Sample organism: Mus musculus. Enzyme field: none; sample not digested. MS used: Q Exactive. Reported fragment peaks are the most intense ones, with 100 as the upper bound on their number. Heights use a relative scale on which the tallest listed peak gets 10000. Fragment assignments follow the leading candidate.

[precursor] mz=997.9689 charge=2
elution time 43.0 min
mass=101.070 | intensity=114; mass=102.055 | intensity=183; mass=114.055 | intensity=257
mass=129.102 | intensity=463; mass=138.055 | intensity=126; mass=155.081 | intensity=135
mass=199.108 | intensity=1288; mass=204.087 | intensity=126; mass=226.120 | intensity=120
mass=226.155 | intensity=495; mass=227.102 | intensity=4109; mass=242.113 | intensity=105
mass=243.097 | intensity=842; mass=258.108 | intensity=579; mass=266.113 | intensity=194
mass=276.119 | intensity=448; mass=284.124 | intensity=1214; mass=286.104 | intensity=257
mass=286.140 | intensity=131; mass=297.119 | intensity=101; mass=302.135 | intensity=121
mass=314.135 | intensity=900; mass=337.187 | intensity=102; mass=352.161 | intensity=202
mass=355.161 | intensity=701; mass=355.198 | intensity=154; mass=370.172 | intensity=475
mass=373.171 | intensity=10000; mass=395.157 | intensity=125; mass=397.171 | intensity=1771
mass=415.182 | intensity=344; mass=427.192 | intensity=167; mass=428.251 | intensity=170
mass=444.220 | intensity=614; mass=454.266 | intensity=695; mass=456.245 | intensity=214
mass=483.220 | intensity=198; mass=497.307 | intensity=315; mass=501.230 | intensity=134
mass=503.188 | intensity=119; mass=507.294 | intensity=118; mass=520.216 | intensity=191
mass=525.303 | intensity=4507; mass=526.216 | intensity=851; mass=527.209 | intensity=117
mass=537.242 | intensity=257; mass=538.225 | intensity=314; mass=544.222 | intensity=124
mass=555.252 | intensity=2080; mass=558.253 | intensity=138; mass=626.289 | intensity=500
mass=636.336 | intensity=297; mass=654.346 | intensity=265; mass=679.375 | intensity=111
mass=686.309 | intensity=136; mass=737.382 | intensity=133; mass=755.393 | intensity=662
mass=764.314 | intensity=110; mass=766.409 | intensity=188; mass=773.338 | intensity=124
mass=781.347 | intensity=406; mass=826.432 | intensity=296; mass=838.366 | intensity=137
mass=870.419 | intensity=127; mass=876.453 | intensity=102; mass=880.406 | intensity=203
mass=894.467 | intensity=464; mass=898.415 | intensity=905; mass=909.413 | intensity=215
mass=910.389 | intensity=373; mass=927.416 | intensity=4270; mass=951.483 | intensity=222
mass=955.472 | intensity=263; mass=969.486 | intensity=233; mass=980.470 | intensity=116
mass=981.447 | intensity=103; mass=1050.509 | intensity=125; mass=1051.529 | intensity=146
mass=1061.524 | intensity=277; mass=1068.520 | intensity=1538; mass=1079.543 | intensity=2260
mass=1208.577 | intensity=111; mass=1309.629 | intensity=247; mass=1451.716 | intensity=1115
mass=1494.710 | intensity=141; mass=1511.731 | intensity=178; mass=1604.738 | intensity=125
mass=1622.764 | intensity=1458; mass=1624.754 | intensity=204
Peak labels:
Imm-Q 101.070
Imm-E 102.055
b1 114.055
PG internal 155.081
EP-CO internal 199.108
QP internal 226.120
PK internal 226.155
EP internal 227.102
PGS internal 242.113
b2 243.097
y3-H2O 258.108
PEG-H2O internal 266.113
y3 276.119
PEG internal 284.124
a3 286.140
EAT internal 302.135
b3 314.135
EPK-H2O internal 337.187
y4-H2O 355.161
EPK internal 355.198
PGSQ internal 370.172
y4 373.171
b4-H2O 397.171
b4 415.182
PGSQG internal 427.192
KEVA internal 428.251
PKEV internal 454.266
TEPK internal 456.245
y5-H2O 483.220
y5 501.230
PKEVA internal 525.303
b5-H2O 526.216
b5 544.222
PGSQGQ internal 555.252
y6 558.253
y7 686.309
y8 773.338
a8 870.419
b8-H2O 880.406
b8 898.415
y10-H2O 909.413
y10-NH3 910.389
y10 927.416
b10-H2O 1050.509
b10 1068.520
b13 1309.629
y15 1451.716
b15 1494.710
b16 1622.764
Leading candidate: [Acetyl]-AEATEPKEVAPGSQGQPEGA
Confidence in the match: very high
Not ruled out: none in contention
Calculated mass: 1993.9229 Da
Explained intensity: 80%
Protein: Chloride intracellular channel protein 6 (Clic6, Q8BHB9)
Order not fixed by the main ion series: P6-E8, V9-A10, P11-G12, E18-A20